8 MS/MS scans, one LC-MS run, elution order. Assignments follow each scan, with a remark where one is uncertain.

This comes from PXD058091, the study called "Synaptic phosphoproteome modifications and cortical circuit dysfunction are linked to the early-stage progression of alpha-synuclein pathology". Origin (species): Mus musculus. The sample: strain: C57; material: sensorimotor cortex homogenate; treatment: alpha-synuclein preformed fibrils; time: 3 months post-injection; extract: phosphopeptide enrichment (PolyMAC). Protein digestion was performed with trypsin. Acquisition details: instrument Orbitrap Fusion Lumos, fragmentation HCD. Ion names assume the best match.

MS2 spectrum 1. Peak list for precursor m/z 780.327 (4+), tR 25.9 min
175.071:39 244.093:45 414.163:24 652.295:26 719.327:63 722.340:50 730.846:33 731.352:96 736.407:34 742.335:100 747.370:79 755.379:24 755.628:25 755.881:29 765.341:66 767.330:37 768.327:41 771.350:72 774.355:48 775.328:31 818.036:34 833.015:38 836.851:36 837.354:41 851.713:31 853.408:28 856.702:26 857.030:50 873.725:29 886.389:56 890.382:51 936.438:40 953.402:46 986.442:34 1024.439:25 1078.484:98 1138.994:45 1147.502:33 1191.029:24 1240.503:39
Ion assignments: 767.330: y7; 953.402: y9 +AD; 1024.439: y10 +A; 1240.503: y12 +SE; 768.327: y15^2+ +SAH; 836.851: y16^2+ +H; 886.389: y17^2+ +V; 986.442: y19^2+ +TV; 1078.484: y21^2+ +PS; 719.327: y21^3+; 833.015: y24^3+ +SSS[+79.9663]; 856.702: y25^3+ +A; 175.071: b2 +SS; 890.382: b27^3+; 244.093: b3-H2O; 837.354: y16^2+ M+1; 857.030: y25^3+ M+1
Sequence: SSSSTTASSS[+79.9663]PSTVVHSAHSEAADSTEMGDK
Match probability: 35%
Alternatives: SSSSTTAS[+79.9663]SSPSTVVHSAHSEAADSTEMGDK, 15%; SSS[+79.9663]STTASSSPSTVVHSAHSEAADSTEMGDK, 10%; SSSSTTASS[+79.9663]SPSTVVHSAHSEAADSTEMGDK, 5%

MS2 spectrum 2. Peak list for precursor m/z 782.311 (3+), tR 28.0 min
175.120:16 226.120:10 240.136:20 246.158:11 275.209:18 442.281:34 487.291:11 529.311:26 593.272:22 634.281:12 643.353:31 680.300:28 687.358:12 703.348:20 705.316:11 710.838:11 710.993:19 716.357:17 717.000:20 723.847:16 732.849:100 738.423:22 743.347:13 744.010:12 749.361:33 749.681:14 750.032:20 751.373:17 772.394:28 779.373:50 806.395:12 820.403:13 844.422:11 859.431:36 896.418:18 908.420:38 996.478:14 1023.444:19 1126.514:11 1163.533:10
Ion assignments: 175.120: y1 +R; 246.158: y2 +A; 442.281: y4 +PV; 529.311: y5 +S; 643.353: y6 +N; 772.394: y7 +E; 859.431: y8 +S; 593.272: b5; 680.300: b6 +S; 779.373: b7 +V; 908.420: b8 +E; 1023.444: b9 +D; 751.373: a7
Sequence: RASYDSVEDS[+79.9663]S[+79.9663]ESENSPVAR
Match probability: 98%
Modifications: phosphorylation on S10 and phosphorylation on S11; Share of listed intensity explained: 42%

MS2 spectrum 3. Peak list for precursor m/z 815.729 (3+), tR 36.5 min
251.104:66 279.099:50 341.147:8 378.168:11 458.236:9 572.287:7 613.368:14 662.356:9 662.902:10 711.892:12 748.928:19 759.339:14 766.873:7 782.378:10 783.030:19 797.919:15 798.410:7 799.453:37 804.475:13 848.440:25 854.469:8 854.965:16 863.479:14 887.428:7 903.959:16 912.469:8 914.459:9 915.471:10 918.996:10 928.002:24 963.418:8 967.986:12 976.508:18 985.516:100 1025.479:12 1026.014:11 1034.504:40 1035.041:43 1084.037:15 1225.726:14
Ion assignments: 662.356: y11^2+; 711.892: y12^2+ +V; 797.919: y14^2+ +GD; 848.440: y15^2+ +T; 912.469: y16^2+ +Q; 1034.504: y18^2+ +DE; 1084.037: y19^2+ +V; 279.099: b2 +DY; 378.168: b3 +V; 1225.726: y11-H3PO4; 613.368: y11-H3PO4^2+; 662.902: y12-H3PO4^2+; 748.928: y14-H3PO4^2+; 799.453: y15-H3PO4^2+; 863.479: y16-H3PO4^2+; 903.959: y16-NH3^2+; 928.002: y17-H3PO4^2+; 967.986: y17-H2O^2+; 985.516: y18-H3PO4^2+; 1035.041: y19-H3PO4^2+; 251.104: a2
Sequence: DYVDEQTGDVPVKS[+79.9663]VSRETLK
Match probability: 65%
Alternatives: DYVDEQTGDVPVKSVS[+79.9663]RETLK, 15%; DYVDEQTGDVPVKSVSRET[+79.9663]LK, 10%

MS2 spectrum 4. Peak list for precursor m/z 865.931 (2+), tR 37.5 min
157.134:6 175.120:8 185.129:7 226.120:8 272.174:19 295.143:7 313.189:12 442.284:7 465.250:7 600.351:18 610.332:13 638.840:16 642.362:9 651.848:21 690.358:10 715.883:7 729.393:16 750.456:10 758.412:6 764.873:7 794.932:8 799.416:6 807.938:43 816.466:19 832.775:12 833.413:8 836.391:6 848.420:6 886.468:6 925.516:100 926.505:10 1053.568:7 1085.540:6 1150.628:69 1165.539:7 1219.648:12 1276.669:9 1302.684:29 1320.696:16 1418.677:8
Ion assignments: 175.120: y1 +R; 272.174: y2 +P; 442.284: y4 +GL; 600.351: y6 +GT; 729.393: y7 +E; 925.516: y9 +PV; 1053.568: y10 +Q; 1150.628: y11 +P; 1418.677: y13 +TS[+79.9663]; 185.129: b2 +AL; 313.189: b3 +Q; 1219.648: y12-H3PO4; 610.332: y12-H3PO4^2+; 1320.696: y13-H3PO4; 764.873: y14-H2O^2+; 157.134: a2; 226.120: PQ internal
Sequence: ALQTS[+79.9663]PQPVEGTGLPR
Match probability: 99%
Modifications: phosphorylation on S5; Share of listed intensity explained: 55%

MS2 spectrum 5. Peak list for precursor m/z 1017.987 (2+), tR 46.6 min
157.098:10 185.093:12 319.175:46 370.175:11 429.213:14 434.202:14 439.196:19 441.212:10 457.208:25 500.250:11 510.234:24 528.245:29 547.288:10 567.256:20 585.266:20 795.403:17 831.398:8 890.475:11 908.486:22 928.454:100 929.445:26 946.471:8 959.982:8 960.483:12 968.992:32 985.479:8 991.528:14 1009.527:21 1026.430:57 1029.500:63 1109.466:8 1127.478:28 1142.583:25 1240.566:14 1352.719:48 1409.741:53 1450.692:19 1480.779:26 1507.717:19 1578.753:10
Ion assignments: 319.175: y3 +GSR; 434.202: y4 +D; 547.288: y5 +L; 1026.430: y9; 1127.478: y10 +T; 1240.566: y11 +L; 1450.692: y13 +PL; 1507.717: y14 +G; 1578.753: y15 +A; 185.093: b2 +SP; 457.208: b6; 528.245: b7 +A; 585.266: b8 +G; 795.403: b10 +PL; 908.486: b11 +L; 1009.527: b12 +T; 831.398: y8-H3PO4; 928.454: y9-H3PO4; 1029.500: y10-H3PO4; 1109.466: y10-H2O; 1142.583: y11-H3PO4; 1352.719: y13-H3PO4; 1409.741: y14-H3PO4; 1480.779: y15-H3PO4; 439.196: b6-H2O; 510.234: b7-H2O; 567.256: b8-H2O; 890.475: b11-H2O; 991.528: b12-H2O; 157.098: a2; 429.213: a6; 500.250: a7; 968.992: precursor-H3PO4^2+; 370.175: PSGGA internal; 441.212: PSGGAA internal
Sequence: SPSGGAAGPLLTPS[+79.9663]QSLDGSR
Match probability: 50%
Alternatives: SPSGGAAGPLLTPSQS[+79.9663]LDGSR, 45%

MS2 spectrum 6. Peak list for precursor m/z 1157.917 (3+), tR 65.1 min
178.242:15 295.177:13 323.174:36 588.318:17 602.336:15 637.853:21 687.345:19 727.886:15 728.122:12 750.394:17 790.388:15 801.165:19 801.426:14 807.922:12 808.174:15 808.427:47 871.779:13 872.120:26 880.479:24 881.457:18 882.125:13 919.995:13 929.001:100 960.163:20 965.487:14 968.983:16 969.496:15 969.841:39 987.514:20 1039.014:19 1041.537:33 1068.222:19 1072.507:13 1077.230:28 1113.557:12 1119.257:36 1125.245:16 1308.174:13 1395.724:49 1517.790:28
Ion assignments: 687.345: y7; 1041.537: y11; 1395.724: y15; 880.479: y19^2+; 929.001: y20^2+ +P; 602.336: b11^2+; 637.853: b12^2+ +A; 1039.014: b20^2+; 1308.174: b26^2+; 919.995: y20-H2O^2+; 1517.790: b15-H3PO4; 807.922: b16-H3PO4^2+; 1125.245: precursor-H3PO4^3+
Sequence: RLNNLSPASHLASSS[+79.9663]PPPGLPSGLPSGLPSGSPSR
Match probability: 45%
Alternatives: RLNNLSPASHLAS[+79.9663]SSPPPGLPSGLPSGLPSGSPSR, 10%; RLNNLSPASHLASS[+79.9663]SPPPGLPSGLPSGLPSGSPSR, 5%

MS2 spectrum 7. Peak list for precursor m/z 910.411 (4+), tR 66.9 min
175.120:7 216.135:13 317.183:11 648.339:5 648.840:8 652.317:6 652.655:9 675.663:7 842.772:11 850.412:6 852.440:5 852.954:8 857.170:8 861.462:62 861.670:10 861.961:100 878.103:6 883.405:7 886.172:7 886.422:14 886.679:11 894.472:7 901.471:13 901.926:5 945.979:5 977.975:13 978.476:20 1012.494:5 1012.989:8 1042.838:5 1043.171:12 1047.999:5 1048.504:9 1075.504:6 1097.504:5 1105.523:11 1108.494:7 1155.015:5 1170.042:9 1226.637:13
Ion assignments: 175.120: y1 +R; 977.975: y16^2+; 652.317: y16^3+; 216.135: b2 +SK; 317.183: b3 +T; 1047.999: y18-H3PO4^2+; 1105.523: y19-H3PO4^2+; 1170.042: y20-H3PO4^2+; 894.472: b9-H3PO4; 652.655: y16^3+ M+1; 978.476: y16^2+ M+1; 1048.504: y18-H3PO4^2+ M+1
Sequence: SKTPPSNLS[+79.9663]PIEDAS[+79.9663]PTEELRQAAEM[+15.9949]EELHR
Match probability: 65%
Alternatives: SKTPPS[+79.9663]NLSPIEDAS[+79.9663]PTEELRQAAEM[+15.9949]EELHR, 20%

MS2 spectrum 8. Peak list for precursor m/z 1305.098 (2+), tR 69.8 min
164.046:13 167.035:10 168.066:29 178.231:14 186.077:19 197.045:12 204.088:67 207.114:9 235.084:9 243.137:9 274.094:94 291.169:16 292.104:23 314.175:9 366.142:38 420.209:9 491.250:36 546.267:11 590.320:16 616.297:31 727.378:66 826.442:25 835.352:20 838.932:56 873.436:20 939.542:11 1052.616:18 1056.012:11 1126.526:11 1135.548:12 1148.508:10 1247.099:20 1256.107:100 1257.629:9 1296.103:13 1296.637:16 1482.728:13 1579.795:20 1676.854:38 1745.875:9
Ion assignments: 291.169: y3 +GSK; 420.209: y4 +E; 491.250: y5 +A; 590.320: y6 +V; 727.378: y7 +H; 826.442: y8 +V; 939.542: y9 +L; 1052.616: y10 +L; 1482.728: y14; 1579.795: y15 +P; 1676.854: y16 +P; 838.932: y16^2+; 1148.508: y21^2+; 243.137: b2 +LE; 314.175: b3 +A; 1745.875: y17-H3PO4; 873.436: y17-H3PO4^2+; 1056.012: y20-H3PO4^2+; 546.267: b5-H2O; 835.352: b8-H3PO4; 1256.107: precursor-H3PO4^2+; 1296.103: precursor-H2O^2+
Sequence: LEASYSDS[+79.9663]PPGEEDLLVHVAEGSK
Match probability: 98%
Modifications: phosphorylation on S8; Share of listed intensity explained: 55%